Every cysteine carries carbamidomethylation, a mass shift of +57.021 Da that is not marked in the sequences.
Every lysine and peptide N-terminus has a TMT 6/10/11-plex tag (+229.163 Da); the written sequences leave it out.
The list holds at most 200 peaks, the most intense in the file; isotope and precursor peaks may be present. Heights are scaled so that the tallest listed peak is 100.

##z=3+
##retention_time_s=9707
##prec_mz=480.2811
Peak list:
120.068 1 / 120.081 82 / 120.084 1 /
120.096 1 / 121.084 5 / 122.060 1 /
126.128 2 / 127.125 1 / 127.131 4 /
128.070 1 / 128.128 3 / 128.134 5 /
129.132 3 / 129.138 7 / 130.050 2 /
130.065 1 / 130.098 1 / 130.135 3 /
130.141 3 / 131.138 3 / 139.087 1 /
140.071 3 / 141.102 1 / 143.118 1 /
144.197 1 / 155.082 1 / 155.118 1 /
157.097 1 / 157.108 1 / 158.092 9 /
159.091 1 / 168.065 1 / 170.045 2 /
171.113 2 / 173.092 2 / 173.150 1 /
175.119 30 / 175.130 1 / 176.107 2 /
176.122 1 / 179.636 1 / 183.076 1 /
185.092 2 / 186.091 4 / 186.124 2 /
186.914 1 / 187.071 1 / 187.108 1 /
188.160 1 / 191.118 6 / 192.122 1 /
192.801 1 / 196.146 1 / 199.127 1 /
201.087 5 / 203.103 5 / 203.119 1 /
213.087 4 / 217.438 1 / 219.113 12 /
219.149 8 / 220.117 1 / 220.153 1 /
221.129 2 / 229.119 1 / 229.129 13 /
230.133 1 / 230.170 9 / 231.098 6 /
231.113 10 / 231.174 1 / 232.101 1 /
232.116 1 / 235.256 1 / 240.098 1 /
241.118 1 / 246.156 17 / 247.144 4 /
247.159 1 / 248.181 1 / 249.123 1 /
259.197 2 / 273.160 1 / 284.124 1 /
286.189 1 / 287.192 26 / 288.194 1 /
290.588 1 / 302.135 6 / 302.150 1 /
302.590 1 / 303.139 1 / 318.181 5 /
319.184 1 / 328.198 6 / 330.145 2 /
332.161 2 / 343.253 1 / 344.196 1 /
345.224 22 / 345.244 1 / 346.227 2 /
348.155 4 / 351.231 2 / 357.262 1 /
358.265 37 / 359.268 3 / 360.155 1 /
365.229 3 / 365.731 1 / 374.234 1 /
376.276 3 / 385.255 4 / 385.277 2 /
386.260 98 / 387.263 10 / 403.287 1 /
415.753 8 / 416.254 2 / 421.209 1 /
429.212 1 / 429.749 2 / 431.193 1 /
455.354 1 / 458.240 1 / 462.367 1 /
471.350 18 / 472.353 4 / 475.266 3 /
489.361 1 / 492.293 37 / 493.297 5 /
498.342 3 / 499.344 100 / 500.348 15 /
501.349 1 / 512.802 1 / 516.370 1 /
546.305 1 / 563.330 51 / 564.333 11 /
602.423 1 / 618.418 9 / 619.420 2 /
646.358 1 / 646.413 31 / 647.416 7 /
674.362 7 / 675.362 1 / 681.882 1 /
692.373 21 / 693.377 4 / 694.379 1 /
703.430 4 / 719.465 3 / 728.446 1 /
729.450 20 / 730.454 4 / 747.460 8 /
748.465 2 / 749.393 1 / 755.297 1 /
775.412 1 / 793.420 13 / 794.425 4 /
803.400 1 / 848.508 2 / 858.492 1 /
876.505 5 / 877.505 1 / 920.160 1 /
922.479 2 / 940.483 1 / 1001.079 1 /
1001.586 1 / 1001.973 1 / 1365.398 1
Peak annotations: 175.12 (y1); 246.16 (y2); 345.22 (y3); 492.29 (y4); 563.33 (y5); 692.37 (y6); 793.42 (y7); 940.48 (y8); 287.19 (b1); 386.26 (b2); 499.34 (b3); 646.41 (b4); 747.46 (b5); 876.51 (b6); 157.11 (y1-H2O); 158.09 (y1-NH3); 229.13 (y2-NH3); 328.20 (y3-NH3); 475.27 (y4-NH3); 546.31 (y5-NH3); 674.36 (y6-H2O); 775.41 (y7-H2O); 922.48 (y8-H2O); 729.45 (b5-H2O); 858.49 (b6-H2O); 259.20 (a1); 358.27 (a2); 471.35 (a3); 618.42 (a4); 719.47 (a5); 848.51 (a6); 143.12 (int. VA-CO); 171.11 (int. VA); 173.09 (int. EA-CO); 183.08 (int. EA-H2O); 191.12 (int. AF-CO); 201.09 (int. EA); 203.10 (int. TE-CO); 213.09 (int. TE-H2O); 219.11 (int. AF); 219.15 (int. FV-CO); 221.13 (int. FT-CO); 231.10 (int. TE); 231.11 (int. FT-H2O); 247.14 (int. FV); 249.12 (int. FT); 284.12 (int. TEA-H2O); 302.14 (int. TEA); 318.18 (int. AFV); 330.15 (int. EAF-H2O); 348.16 (int. EAF); 120.08 (F immonium); 230.17 (cleaved tag); 126.13 (reporter ion); 127.13 (reporter ion); 127.13 (reporter ion); 128.13 (reporter ion); 128.13 (reporter ion); 129.13 (reporter ion); 129.14 (reporter ion); 130.14 (reporter ion); 130.14 (reporter ion); 131.14 (reporter ion); 121.08 (F immonium 13C); 176.12 (y1 13C); 192.12 (int. AF-CO 13C); 220.12 (int. AF 13C); 220.15 (int. FV-CO 13C); 230.13 (y2-NH3 13C); 231.17 (cleaved tag 13C); 232.10 (int. TE 13C); 232.12 (int. FT-H2O 13C); 247.16 (y2 13C); 288.19 (b1 13C); 303.14 (int. TEA 13C); 319.18 (int. AFV 13C); 346.23 (y3 13C); 359.27 (a2 13C); 387.26 (b2 13C); 472.35 (a3 13C); 493.30 (y4 13C); 500.35 (b3 13C); 501.35 (b3 13C2); 564.33 (y5 13C); 619.42 (a4 13C); 647.42 (b4 13C); 675.36 (y6-H2O 13C); 693.38 (y6 13C); 694.38 (y6 13C2); 730.45 (b5-H2O 13C); 748.47 (b5 13C); 794.43 (y7 13C); 877.51 (b6 13C)
Call: GVIFTEAFVAR
Confidence: 0.99
Chemical formula: C65[13C]4H108N15[15N]O17
Monoisotopic mass: 1437.8183 Da
Protein: E3 UFM1-protein ligase 1 (UFL1, O94874)
Order not fixed by the main ion series: none

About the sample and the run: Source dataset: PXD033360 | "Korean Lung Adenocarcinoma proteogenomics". The specimen is from Homo sapiens. Proteins were digested with trypsin. Instrument used: Q Exactive. Fragmentation used: HCD.